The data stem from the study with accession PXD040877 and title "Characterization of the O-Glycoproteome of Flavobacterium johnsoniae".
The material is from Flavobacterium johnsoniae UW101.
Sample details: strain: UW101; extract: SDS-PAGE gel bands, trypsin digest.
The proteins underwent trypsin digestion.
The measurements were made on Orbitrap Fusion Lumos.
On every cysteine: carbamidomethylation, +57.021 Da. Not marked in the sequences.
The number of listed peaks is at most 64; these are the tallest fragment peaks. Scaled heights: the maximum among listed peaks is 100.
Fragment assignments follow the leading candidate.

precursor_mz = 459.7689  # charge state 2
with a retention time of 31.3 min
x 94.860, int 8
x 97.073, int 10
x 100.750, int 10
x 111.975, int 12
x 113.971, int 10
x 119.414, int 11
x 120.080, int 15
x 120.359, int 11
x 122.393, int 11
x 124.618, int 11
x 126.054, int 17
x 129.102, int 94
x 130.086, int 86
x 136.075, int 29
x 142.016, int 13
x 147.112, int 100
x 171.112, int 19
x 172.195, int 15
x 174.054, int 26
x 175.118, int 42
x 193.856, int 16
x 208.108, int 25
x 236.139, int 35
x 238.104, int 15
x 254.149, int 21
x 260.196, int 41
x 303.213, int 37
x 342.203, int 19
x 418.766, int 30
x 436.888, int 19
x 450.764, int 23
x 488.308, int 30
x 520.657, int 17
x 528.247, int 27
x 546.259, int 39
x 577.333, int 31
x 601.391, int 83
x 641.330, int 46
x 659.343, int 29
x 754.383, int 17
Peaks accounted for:
| m/z | ion |
|---|---|
| 147.112 | y1+ +K |
| 260.196 | y2+ +I |
| 488.308 | y4+ +DI |
| 601.391 | y5+ +L |
| 546.259 | b4+ |
| 659.343 | b5+ +I |
| 129.102 | y1-H2O+ |
| 130.086 | y1-NH3+ |
| 254.149 | b2-CH4SO+ |
| 528.247 | b4-H2O+ |
| 641.330 | b5-H2O+ |
| 450.764 | p-H2O++ |
| 342.203 | LDI internal |
Peptide call: [Acetyl]-M[Oxidation]KLDIIK, probability 95%
Formula: C41H75N9O12S | Theoretical neutral mass: 917.5256 Da | Explained intensity: 55% | Cleavages seen: 5 of 6 | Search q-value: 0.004 | Neutral mass: 917.523 Da | Order taken from the database: M1-K2